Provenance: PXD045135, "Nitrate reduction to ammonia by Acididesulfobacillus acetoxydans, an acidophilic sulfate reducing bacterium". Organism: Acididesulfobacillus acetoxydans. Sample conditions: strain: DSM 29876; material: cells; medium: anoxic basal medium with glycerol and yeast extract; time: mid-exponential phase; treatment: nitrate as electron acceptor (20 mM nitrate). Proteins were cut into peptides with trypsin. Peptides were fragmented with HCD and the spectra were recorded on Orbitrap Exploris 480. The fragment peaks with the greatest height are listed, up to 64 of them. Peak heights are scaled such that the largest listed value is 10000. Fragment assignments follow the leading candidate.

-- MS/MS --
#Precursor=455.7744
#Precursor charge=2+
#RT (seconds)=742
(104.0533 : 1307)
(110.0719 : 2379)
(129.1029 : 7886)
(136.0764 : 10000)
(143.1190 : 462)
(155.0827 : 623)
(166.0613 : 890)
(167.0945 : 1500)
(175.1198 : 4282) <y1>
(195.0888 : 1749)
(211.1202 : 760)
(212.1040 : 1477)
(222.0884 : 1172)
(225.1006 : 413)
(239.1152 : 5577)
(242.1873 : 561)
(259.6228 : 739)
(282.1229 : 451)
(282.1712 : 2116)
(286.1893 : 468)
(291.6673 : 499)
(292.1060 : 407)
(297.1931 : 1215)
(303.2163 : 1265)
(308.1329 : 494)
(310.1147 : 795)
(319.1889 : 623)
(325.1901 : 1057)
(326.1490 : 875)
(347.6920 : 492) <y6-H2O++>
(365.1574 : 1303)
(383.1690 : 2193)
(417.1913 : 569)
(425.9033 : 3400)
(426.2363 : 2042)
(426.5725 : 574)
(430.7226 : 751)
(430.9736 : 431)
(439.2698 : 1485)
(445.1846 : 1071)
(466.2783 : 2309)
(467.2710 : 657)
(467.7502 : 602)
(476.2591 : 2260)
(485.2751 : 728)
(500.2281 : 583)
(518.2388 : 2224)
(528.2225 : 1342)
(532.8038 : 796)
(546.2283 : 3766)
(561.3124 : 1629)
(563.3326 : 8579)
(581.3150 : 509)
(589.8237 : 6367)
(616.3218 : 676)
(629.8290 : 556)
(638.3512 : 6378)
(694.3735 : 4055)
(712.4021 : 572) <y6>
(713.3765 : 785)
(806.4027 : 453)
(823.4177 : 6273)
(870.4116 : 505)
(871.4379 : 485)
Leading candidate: VVPLEPTR, 90%
Modified residues: none | Precursor error: +6.5 ppm | Cleavages seen: 2 of 7 | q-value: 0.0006 | Observed mass: 909.534 Da | Order not fixed by the main ion series: P3-T7
Probably co-isolated: THSGYPGGLKEMPYKR, 4+, precursor 455.99. Ions: b2 239.1152, y2 303.2163, b4 383.1690, y3 466.2783, b5 546.2283, y4 563.3326, y5 694.3735, y6 823.4177, b9 870.4116